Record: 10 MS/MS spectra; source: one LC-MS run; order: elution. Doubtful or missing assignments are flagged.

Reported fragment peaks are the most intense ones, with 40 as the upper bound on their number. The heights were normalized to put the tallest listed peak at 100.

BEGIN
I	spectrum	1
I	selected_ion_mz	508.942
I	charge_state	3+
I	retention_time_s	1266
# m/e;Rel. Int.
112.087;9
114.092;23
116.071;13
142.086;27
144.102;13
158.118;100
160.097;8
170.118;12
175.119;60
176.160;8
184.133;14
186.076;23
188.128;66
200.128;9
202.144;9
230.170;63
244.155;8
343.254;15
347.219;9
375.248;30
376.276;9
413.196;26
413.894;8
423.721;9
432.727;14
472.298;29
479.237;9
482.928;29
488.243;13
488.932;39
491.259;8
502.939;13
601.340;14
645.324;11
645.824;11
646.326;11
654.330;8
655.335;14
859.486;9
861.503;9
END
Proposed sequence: [TMT6plex]-LEEQK[TMT6plex]PER, carrying a calcium ion in place of two protons (+37.947 Da) at an undetermined site (fairly high)
Precursor neutral mass: 1523.804 Da
Annotation: 112.087 is Imm-R-NH3; 175.119 is y1; 230.170 is tag ion; 343.254 is b1; 472.298 is b2; 502.939 is p-H2O+++; 601.340 is b3

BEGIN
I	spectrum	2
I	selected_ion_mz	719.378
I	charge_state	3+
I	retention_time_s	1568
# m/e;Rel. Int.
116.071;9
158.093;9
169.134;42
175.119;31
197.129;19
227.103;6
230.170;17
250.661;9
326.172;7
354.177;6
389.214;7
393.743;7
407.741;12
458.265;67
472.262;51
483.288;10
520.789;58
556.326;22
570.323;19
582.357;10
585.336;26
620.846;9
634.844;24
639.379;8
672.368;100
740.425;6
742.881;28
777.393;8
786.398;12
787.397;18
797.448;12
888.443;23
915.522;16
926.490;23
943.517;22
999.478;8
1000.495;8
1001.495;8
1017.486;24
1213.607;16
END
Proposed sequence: [TMT6plex]-NRVGTGEPVETDSPVE[Methyl]AR (fairly high)
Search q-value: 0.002 | Precursor neutral mass: 2155.112 Da
Annotation: 158.093 is y1-NH3; 169.134 is int(PV-CO); 175.119 is y1; 197.129 is int(PV); 227.103 is int(EP); 230.170 is tag ion; 250.661 is b2++; 326.172 is int(EPV); 389.214 is y3; 407.741 is b6++; 472.262 is b7++; 483.288 is b2-NH3; 520.789 is b8++; 570.323 is b9++; 582.357 is b3-NH3; 585.336 is y5; 634.844 is b10++; 639.379 is b4-NH3; 672.368 is y6; 740.425 is b5-NH3; 742.881 is b12++; 777.393 is b13-H2O++; 786.398 is b13++; 787.397 is y7; 797.448 is b6-NH3; 888.443 is y8; 915.522 is a7; 926.490 is b7-NH3; 943.517 is b7; 999.478 is y9-H2O; 1017.486 is y9; 1213.607 is y11

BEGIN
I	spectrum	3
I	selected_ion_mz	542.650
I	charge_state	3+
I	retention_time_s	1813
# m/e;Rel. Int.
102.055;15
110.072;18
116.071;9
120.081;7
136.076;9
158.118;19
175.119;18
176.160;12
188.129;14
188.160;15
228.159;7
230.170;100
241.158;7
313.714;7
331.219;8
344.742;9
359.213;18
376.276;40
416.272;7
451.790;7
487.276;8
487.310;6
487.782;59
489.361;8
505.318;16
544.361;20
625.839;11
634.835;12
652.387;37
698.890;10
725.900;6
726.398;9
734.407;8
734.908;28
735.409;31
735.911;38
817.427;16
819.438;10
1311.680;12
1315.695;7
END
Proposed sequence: [TMT6plex]-EK[TMT6plex]E[Methyl]DFEK[TMT6plex] (medium); or [TMT6plex]-EK[TMT6plex]ED[Methyl]FEK[TMT6plex] (very low)
Same sequence; the site is what is uncertain.
Precursor neutral mass: 1624.928 Da
Annotation for the leading candidate: 102.055 is Imm-E; 120.081 is Imm-F; 230.170 is tag ion; 331.219 is a1; 359.213 is b1; 376.276 is y1; 487.310 is y2-H2O; 487.782 is b4++; 505.318 is y2; 625.839 is b6++; 652.387 is y3

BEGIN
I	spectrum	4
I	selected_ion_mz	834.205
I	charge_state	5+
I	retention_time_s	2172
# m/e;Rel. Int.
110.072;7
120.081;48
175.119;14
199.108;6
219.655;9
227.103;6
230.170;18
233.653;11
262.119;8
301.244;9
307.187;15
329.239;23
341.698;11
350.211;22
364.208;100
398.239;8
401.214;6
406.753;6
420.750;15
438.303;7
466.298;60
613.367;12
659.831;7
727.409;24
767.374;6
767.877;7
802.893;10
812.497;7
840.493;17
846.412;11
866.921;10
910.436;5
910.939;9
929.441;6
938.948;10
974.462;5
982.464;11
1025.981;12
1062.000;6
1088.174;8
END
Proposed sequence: [TMT6plex]-VHFNLPEDDK[TMT6plex]DM[Oxidation]EASSGSGAANTSQTRPNSFPER isolated at M+1 (medium); or [TMT6plex]-VHFNLP[Oxidation]EDDK[TMT6plex]DMEASSGSGAANTSQTRPNSFPER isolated at M+1 (very low)
Same sequence; the site is what is uncertain.
Precursor neutral mass: 4165.989 Da (M+1 peak)
Annotation for the leading candidate: 110.072 is Imm-H; 120.081 is Imm-F; 175.119 is y1; 199.108 is int(PE-CO); 227.103 is int(PE); 230.170 is tag ion; 233.653 is b2++; 262.119 is int(FN); 301.244 is a1; 307.187 is b3++; 329.239 is b1; 364.208 is b4++; 401.214 is y3; 420.750 is b5++; 438.303 is a2; 466.298 is b2; 613.367 is b3; 659.831 is y11++; 727.409 is b4; 767.374 is y13++; 767.877 is y13++ isotope; 802.893 is y14++; 812.497 is a5; 840.493 is b5; 846.412 is y7; 866.921 is y16++; 910.436 is y17++; 910.939 is y17++ isotope; 929.441 is int(PEDDK[TMT6plex]D); 938.948 is y18++; 982.464 is y19++; 1025.981 is y20++

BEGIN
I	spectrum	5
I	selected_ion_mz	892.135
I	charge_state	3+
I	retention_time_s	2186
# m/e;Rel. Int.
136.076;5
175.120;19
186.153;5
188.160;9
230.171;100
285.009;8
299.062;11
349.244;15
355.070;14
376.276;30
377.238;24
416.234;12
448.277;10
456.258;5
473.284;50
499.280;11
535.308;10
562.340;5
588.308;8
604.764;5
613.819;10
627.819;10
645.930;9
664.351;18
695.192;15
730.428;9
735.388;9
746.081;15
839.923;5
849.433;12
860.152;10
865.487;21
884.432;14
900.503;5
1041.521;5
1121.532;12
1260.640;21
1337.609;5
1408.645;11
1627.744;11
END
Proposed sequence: [TMT6plex]-GETGPAGRP[Oxidation]GEVGPP[Oxidation]GPP[Oxidation]GPAGEK[TMT6plex] (very low)
Precursor neutral mass: 2673.383 Da
Annotation: 230.171 is tag ion; 376.276 is y1; 416.234 is b2; 499.280 is y8++; 562.340 is y3; 627.819 is b11++; 730.428 is y5; 900.503 is y7

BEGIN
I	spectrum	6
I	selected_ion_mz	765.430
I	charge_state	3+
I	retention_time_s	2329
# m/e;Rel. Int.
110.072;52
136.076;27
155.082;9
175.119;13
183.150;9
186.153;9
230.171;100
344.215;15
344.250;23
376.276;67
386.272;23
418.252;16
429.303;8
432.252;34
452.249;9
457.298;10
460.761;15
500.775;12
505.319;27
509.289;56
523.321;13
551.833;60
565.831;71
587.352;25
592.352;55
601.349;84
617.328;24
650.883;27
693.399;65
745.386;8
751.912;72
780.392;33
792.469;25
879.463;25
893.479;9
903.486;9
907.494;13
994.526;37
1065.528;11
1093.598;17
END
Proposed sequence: [TMT6plex]-RPGPPEGPLAVSDVTSEK[TMT6plex] (high)
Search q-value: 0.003 | Precursor neutral mass: 2293.268 Da
Annotation: 155.082 is int(PG); 230.171 is tag ion; 376.276 is y1; 386.272 is b1; 432.252 is b6++; 452.249 is b7-NH3++; 460.761 is b7++; 500.775 is b8-NH3++; 505.319 is y2; 509.289 is b8++; 523.321 is b3-NH3; 565.831 is b9++; 592.352 is y3; 601.349 is b10++; 650.883 is b11++; 693.399 is y4; 751.912 is b13++; 792.469 is y5; 903.486 is b7-NH3; 907.494 is y6; 994.526 is y7; 1093.598 is y8

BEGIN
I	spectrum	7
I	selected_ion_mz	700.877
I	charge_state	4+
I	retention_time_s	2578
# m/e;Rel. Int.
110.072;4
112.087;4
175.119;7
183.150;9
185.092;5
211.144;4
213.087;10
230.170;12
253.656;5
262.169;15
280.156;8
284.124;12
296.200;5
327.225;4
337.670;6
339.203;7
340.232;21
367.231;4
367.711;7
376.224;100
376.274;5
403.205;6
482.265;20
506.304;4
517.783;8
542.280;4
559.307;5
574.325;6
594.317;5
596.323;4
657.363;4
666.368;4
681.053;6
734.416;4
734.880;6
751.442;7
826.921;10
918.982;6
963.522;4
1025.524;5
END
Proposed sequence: [TMT6plex]-HRIDPDAIPSPIQVIEDDRNNR isolated at M+1 (high)
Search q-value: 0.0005 | Precursor neutral mass: 2799.479 Da (M+1 peak)
Annotation: 110.072 is Imm-H; 112.087 is Imm-R-NH3; 175.119 is y1; 183.150 is int(IP-CO); 185.092 is int(PS); 211.144 is int(IP); 213.087 is int(DP); 230.170 is tag ion; 253.656 is b2-NH3++; 262.169 is b2++; 280.156 is y4++; 284.124 is int(PDA); 337.670 is y5++; 339.203 is int(PIQ); 367.231 is b1; 367.711 is b4-NH3++; 376.224 is b4++; 403.205 is y3; 482.265 is b6++; 506.304 is b2-NH3; 517.783 is b7++; 542.280 is y4-NH3; 559.307 is y4; 574.325 is b8++; 657.363 is b10-H2O++; 666.368 is b10++; 734.416 is b4-NH3; 734.880 is y12++; 751.442 is b4; 826.921 is y14++; 918.982 is y16++; 963.522 is b6

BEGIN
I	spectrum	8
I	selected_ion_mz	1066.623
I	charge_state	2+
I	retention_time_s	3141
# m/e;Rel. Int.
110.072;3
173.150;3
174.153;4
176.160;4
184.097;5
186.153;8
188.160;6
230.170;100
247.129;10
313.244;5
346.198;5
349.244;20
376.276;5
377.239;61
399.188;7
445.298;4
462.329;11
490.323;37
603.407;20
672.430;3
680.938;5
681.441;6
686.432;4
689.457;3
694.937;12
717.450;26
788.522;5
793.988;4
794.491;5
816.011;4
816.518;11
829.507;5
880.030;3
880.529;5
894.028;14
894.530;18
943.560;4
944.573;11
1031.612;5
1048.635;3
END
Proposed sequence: [TMT6plex]-FILNVQSK[Succinyl]PTAEVK[TMT6plex] (medium)
Precursor neutral mass: 2131.231 Da
Annotation: 230.170 is tag ion; 349.244 is a1; 376.276 is y1; 377.239 is b1; 399.188 is int(PTAE); 462.329 is a2; 490.323 is b2; 603.407 is b3; 689.457 is a4; 717.450 is b4; 788.522 is a5; 816.518 is b5; 944.573 is b6; 1031.612 is b7

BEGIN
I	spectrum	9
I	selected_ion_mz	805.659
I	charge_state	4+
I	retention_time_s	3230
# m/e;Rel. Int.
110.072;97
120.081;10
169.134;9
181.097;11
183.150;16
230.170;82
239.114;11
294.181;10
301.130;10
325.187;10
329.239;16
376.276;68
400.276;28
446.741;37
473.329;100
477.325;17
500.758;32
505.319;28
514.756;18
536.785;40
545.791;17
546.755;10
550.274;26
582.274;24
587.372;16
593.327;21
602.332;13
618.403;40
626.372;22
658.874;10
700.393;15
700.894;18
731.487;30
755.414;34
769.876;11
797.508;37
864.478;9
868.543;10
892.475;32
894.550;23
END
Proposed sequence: [TMT6plex]-M[Oxidation]TLWWEAPLN[Deamidated]DGC[Carbamidomethyl]APVTHYIIEK[TMT6plex] (low); or [TMT6plex]-M[Oxidation]TLWWEAPLNDGC[Carbamidomethyl]APVTHYIIEK[TMT6plex] isolated at M+1 (very low)
The 1 Da shift has two readings: isotope or deamidation.
Precursor neutral mass: 3218.607 Da
Annotation for the leading candidate: 110.072 is Imm-H; 230.170 is tag ion; 376.276 is y1; 505.319 is y2; 618.403 is y3; 731.487 is y4; 894.550 is y5

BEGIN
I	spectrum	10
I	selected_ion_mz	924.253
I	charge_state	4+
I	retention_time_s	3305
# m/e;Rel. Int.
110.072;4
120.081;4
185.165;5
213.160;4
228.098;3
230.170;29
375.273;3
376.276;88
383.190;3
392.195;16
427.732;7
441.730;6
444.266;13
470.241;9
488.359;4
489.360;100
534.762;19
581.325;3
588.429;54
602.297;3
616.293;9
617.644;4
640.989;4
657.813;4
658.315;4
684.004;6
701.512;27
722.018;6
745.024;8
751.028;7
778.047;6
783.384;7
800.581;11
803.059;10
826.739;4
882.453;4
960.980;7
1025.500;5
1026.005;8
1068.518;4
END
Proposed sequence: [TMT6plex]-VDHSDVGEYTC[Carbamidomethyl]K[TMT6plex]AENSVGAVASSAVLVIK[TMT6plex] isolated at M+1 (high)
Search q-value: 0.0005 | Precursor neutral mass: 3692.983 Da (M+1 peak)
Annotation: 110.072 is Imm-H; 185.165 is int(VL-CO); 213.160 is int(VL); 230.170 is tag ion; 376.276 is y1; 383.190 is b5-H2O++; 392.195 is b5++; 441.730 is b6++; 444.266 is b2; 470.241 is b7++; 489.360 is y2; 534.762 is b8++; 581.325 is b3; 588.429 is y3; 616.293 is b9++; 640.989 is b13+++; 657.813 is b10-H2O++; 658.315 is b10-H2O++ isotope; 684.004 is b14+++; 701.512 is y4; 722.018 is b15+++; 751.028 is b16+++; 783.384 is b5; 800.581 is y5; 803.059 is b18+++; 826.739 is b19+++; 882.453 is b6; 960.980 is b13++; 1025.500 is b14++; 1026.005 is b14++ isotope; 1068.518 is b8

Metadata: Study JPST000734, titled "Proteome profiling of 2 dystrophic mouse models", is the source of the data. The sample was sourced from Mus musculus. Conditions of this sample: strain: C57BL/6 background; material: tibialis anterior muscle; health: mixed: healthy and Duchenne muscular dystrophy models; time: 16 weeks of age; multiplexed genotypes: wild type, mdx, mdx52 (3 mice each); fraction: IEF fraction 65. Proteins were cut into peptides with trypsin. Fragmentation by HCD; spectra measured on Q Exactive.